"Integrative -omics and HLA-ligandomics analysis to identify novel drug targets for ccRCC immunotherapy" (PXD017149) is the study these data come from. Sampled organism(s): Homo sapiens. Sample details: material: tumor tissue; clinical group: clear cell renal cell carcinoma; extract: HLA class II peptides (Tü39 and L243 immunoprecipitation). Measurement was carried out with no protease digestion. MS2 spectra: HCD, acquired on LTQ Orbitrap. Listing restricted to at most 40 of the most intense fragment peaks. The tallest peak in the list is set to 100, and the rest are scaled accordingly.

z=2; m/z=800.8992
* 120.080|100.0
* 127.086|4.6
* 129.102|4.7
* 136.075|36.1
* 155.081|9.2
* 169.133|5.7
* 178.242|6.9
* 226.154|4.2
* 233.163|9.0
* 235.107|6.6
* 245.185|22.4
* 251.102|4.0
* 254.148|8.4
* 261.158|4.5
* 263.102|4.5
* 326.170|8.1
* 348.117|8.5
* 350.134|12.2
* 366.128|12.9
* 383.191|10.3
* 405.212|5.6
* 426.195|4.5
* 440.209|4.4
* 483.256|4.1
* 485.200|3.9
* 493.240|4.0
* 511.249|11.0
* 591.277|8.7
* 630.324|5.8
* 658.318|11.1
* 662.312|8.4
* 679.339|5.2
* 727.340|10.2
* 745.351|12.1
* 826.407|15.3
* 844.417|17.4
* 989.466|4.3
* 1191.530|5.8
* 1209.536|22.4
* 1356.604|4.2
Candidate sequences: {"GPVEGAFSVYSDFLL": "99%"}
PTMs: none
Chemical formula: C76H109N15O23
Calculated monoisotopic mass: 1599.7821 Da
Precursor error: +1.1 ppm
Backbone bonds with an ion: 10 of 14
From protein: Cathepsin B (CTSB, P07858)
Protein positions: 247-261
Organism: Homo sapiens
Order not fixed by the main ion series: G1-P2, Y10-D12
Peak assignments: 120.080 [Imm-F] | 127.086 [a2] | 136.075 [Imm-Y] | 155.081 [b2] | 226.154 [a3] | 233.163 [int. FL-CO] | 235.107 [int. FS] | 245.185 [y2] | 251.102 [int. YS] | 254.148 [b3] | 261.158 [int. FL] | 263.102 [int. DF] | 326.170 [int. PVE] | 348.117 [int. YSD-H2O] | 350.134 [int. SDF] | 366.128 [int. YSD] | 383.191 [b4] | 405.212 [int. AFSV] | 440.209 [b5] | 483.256 [a6] | 493.240 [b6-H2O] | 511.249 [b6] | 630.324 [a7] | 658.318 [b7] | 727.340 [b8-H2O] | 745.351 [b8] | 826.407 [b9-H2O] | 844.417 [b9] | 989.466 [b10-H2O] | 1191.530 [b12-H2O] | 1209.536 [b12] | 1356.604 [b13]